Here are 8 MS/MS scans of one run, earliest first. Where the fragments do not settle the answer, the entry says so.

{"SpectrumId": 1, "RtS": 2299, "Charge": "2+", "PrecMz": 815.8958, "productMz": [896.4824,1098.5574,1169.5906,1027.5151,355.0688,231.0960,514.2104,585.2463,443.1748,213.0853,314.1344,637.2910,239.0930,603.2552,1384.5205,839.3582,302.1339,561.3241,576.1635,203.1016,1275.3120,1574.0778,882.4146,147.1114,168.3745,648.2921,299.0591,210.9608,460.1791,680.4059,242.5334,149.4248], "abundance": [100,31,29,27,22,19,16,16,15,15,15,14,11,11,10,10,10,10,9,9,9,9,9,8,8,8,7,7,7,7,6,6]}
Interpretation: ETTEAAMPTHTEAIK with an M+1 precursor (prob. 0.99)
Cleavages seen: 7 of 14 | Order not shown by the fragments: E1-T2, T3-E4, P8-H10, T11-I14
Fragment matches: 147.1114: y1, 203.1016: a2, 213.0853: b2-H2O, 231.0960: b2, 302.1339: int(TEA), 314.1344: b3-H2O, 443.1748: b4-H2O, 514.2104: b5-H2O, 561.3241: y5, 585.2463: b6-H2O, 603.2552: b6, 637.2910: int(PTHTEA), 896.4824: y8, 1027.5151: y9, 1098.5574: y10, 1169.5906: y11

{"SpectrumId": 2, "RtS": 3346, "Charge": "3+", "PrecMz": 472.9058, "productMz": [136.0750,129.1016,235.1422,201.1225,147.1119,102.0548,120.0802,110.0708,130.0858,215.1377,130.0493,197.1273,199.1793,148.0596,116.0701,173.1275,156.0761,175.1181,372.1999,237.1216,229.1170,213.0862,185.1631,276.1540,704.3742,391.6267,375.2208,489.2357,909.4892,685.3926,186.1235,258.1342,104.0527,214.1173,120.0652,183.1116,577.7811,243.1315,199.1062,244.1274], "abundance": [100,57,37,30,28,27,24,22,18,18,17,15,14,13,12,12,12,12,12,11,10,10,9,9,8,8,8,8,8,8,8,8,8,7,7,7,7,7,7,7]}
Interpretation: YVNMSHLYYVK (prob. 0.75)
Fragment matches: 104.0527: M immonium, 110.0708: H immonium, 129.1016: y1-H2O, 130.0858: y1-NH3, 136.0750: Y immonium, 147.1119: y1, 235.1422: a2, 577.7811: y9 2+, 685.3926: y5, 909.4892: y7

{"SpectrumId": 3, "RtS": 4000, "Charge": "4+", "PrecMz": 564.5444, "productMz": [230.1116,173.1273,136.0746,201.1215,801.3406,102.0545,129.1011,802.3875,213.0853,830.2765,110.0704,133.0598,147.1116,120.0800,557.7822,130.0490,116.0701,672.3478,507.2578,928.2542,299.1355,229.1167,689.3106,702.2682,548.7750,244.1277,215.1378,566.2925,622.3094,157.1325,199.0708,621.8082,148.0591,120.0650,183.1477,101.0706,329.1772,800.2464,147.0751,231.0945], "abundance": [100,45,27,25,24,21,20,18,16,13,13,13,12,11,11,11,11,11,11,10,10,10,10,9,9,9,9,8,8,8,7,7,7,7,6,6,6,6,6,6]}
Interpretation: RLTVYHDQTQPLIDYYTK with an M+1 precursor (prob. 0.90)
Cleavages seen: 6 of 17 | Order not shown by the fragments: R1-Q8, P11-L12, D14-T17
Fragment matches: 101.0706: Q immonium, 110.0704: H immonium, 116.0701: y2-NH3 2+, 129.1011: y1-H2O, 136.0746: Y immonium, 147.1116: y1, 507.2578: b8 2+, 548.7750: b9-H2O 2+, 557.7822: b9 2+, 621.8082: b10 2+, 622.3094: b10 2+ iso1, 689.3106: y5, 802.3875: y6

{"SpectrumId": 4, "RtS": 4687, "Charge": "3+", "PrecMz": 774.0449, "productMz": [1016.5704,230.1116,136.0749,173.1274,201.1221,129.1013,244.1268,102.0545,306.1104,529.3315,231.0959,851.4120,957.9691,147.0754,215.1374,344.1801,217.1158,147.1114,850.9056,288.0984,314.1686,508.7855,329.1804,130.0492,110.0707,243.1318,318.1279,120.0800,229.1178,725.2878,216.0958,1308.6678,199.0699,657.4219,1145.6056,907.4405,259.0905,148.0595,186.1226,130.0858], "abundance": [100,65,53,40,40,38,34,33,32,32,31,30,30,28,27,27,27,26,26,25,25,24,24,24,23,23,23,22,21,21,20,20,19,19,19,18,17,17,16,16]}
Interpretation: GTM[Oxidation]VTIGDGYYEPFDKPATIK with an M+1 precursor (prob. 0.99)
Cleavages seen: 10 of 20 | Order not shown by the fragments: G1-M3, G7-Y10, P13-D15, P17-I20
Fragment matches: 102.0545: E immonium, 120.0800: F immonium, 129.1013: y1-H2O, 130.0858: y1-NH3, 136.0749: Y immonium, 147.1114: y1, 288.0984: b3-H2O, 306.1104: b3, 508.7855: y9 2+, 529.3315: y5, 657.4219: y6, 850.9056: y15 2+, 851.4120: y15 2+ iso1, 907.4405: y16 2+, 957.9691: y17 2+, 1016.5704: y9, 1145.6056: y10, 1308.6678: y11

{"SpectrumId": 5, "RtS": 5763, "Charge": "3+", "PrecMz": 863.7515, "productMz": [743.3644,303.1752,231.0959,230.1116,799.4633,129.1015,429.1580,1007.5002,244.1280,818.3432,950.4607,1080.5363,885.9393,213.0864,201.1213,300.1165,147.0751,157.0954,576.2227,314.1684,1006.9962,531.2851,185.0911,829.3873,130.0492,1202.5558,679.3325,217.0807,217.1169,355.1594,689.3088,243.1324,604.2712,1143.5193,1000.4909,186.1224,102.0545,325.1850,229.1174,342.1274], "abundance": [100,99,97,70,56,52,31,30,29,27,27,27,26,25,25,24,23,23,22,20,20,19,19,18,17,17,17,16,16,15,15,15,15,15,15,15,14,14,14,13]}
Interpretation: SPDEFLEIIDKADDEKPDIDQR with an M+1 precursor (prob. 0.90)
Cleavages seen: 11 of 21 | Order not shown by the fragments: S1-P2, I9-D14, E15-K16, P17-D18, I19-D20, Q21-R22
Fragment matches: 102.0545: E immonium, 157.0954: a2, 185.0911: b2, 201.1213: int(ID-CO), 213.0864: int(PD), 229.1174: int(ID), 243.1324: int(LE), 244.1280: int(DK), 300.1165: b3, 303.1752: y2, 342.1274: int(PDE), 429.1580: b4, 531.2851: y4, 576.2227: b5, 689.3088: b6, 743.3644: y6, 818.3432: b7, 829.3873: y14 2+, 885.9393: y15 2+, 950.4607: y16 2+, 1000.4909: y8, 1006.9962: y17 2+, 1007.5002: y17 2+ iso1, 1080.5363: y18 2+, 1143.5193: b20 2+, 1202.5558: y20 2+

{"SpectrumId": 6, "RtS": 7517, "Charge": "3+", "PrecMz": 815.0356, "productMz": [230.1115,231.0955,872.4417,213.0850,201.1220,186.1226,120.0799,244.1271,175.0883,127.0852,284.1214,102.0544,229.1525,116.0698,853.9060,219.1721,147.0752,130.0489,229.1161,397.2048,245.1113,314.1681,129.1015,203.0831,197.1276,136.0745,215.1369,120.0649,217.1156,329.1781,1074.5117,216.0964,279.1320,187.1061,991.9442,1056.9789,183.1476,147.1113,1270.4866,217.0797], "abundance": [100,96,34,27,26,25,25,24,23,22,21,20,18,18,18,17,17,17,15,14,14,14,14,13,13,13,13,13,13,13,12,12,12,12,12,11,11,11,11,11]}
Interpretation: AMEEFEPDWIVAMGGGSPIDAAK with a sodium ion in place of a proton (+21.982 Da); the site is not settled (prob. 0.40)
Fragment matches: 102.0544: E immonium, 120.0799: F immonium, 129.1015: y1-H2O, 147.1113: y1, 175.0883: a2, 201.1220: y2-NH3, 203.0831: b2, 397.2048: int(PIDA), 853.9060: y17 2+, 872.4417: y10, 1074.5117: y12, 1270.4866: b10

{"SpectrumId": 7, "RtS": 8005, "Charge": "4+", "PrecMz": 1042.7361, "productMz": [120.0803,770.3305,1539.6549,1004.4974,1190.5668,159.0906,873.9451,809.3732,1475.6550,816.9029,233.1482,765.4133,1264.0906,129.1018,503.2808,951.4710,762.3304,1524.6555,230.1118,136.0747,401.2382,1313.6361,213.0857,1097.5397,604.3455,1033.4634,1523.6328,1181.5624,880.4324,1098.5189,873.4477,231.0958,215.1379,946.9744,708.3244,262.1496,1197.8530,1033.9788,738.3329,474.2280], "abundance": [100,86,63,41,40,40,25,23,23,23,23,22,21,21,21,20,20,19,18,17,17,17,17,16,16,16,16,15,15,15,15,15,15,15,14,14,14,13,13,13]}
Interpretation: KAEFKPWGPFSDIEIFDWEGFVPDM[Oxidation]NDADYVDQLK with an M+3 precursor (prob. 0.90)
Cleavages seen: 13 of 34 | Order not shown by the fragments: K1-K5, P6-E14, E19-G20, P23-D27, Y30-V31, D32-K35
Fragment matches: 120.0803: F immonium, 129.1018: y1-H2O, 136.0747: Y immonium, 159.0906: W immonium, 213.0857: int(PD), 230.1118: b4-NH3 2+, 503.2808: y4, 604.3455: b5, 738.3329: y13-CH4SO 2+, 765.4133: y6, 770.3305: y13 2+, 816.9029: b14 2+, 873.4477: b15 2+, 873.9451: b15 2+ iso1, 880.4324: y7, 946.9744: b16 2+, 951.4710: y8, 1004.4974: b17 2+, 1097.5397: b18 2+, 1181.5624: b20-H2O 2+, 1190.5668: b20 2+, 1264.0906: b21 2+, 1313.6361: b22 2+, 1475.6550: y13-CH4SO, 1539.6549: y13

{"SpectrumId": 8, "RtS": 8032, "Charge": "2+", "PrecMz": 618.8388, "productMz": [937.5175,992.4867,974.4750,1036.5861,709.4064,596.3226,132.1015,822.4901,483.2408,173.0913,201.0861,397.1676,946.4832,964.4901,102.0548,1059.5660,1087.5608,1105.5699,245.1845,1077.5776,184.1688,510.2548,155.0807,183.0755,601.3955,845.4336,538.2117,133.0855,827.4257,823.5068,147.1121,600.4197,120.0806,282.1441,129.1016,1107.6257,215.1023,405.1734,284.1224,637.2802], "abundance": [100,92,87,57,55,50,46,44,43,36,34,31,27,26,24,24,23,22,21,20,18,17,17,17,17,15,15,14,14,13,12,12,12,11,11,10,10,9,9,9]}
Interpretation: EAVDLIISELI plus a sodium ion in place of a proton (+21.982 Da), site not determined (prob. 0.90)
Fragment matches: 102.0548: a1, 132.1015: y1, 173.0913: a2, 183.0755: b2-H2O, 201.0861: b2, 215.1023: int(VD), 245.1845: y2, 282.1441: b3-H2O, 397.1676: b4-H2O, 483.2408: y4, 510.2548: b5-H2O, 596.3226: y5, 709.4064: y6, 822.4901: y7, 937.5175: y8, 964.4901: a9, 974.4750: b9-H2O, 992.4867: b9, 1036.5861: y9, 1077.5776: a10, 1087.5608: b10-H2O, 1105.5699: b10, 1107.6257: y10

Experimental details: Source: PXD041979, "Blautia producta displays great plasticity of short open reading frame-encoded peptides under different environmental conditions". The biological material was derived from Blautia producta ATCC 27340 = DSM 2950. These conditions combined YCFA or BHI medium, different pH values and supplements (yeast extract, short-chain fatty acids or LPS). Full proteomes and low-molecular-weight fractions (after acidic or basic depletion of large proteins) were analysed by bottom-up proteomics, and two conditions were also analysed by top-down proteomics. Conditions of this sample: strain: DSM 2950; genome: CP039126; material: cells; time: exponential phase; medium: YCFA; extract: low-molecular-weight fraction, basic depletion (ACN/TEAB). Peptides were produced with trypsin as the protease. Fragmentation by HCD.